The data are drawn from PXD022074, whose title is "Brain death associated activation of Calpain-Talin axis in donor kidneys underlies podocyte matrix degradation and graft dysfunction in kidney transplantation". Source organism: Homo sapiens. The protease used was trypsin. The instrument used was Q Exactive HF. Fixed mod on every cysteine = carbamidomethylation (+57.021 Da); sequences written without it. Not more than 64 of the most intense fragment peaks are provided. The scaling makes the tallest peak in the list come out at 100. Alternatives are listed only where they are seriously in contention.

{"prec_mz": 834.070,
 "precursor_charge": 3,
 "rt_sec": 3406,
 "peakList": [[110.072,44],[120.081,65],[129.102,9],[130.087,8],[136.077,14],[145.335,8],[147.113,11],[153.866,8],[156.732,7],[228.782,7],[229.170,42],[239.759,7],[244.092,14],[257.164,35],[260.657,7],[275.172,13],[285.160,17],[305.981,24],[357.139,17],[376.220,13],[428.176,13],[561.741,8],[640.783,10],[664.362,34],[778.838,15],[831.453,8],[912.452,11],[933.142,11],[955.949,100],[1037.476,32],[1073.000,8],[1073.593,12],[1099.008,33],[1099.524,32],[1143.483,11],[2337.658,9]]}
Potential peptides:
- ASFEELHDVDHFEIVENLTQK (confidence 90%)
Modified residues: none; Chemical formula: C111H166N28O38; Calculated monoisotopic mass: 2499.1918 Da; Cleavages seen: 8 of 20; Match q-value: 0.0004; Residues the ladder does not order: A1-L6, H7-H11, V15-L18
Marked peaks: 110.072 -> imm. H | 120.081 -> imm. F | 129.102 -> y1-H2O+ | 130.087 -> y1-NH3+ | 147.113 -> y1+ | 275.172 -> y2+ | 376.220 -> y3+ | 640.783 -> b11++ | 778.838 -> b13++ | 831.453 -> y7+ | 912.452 -> y15++ | 1073.593 -> y9+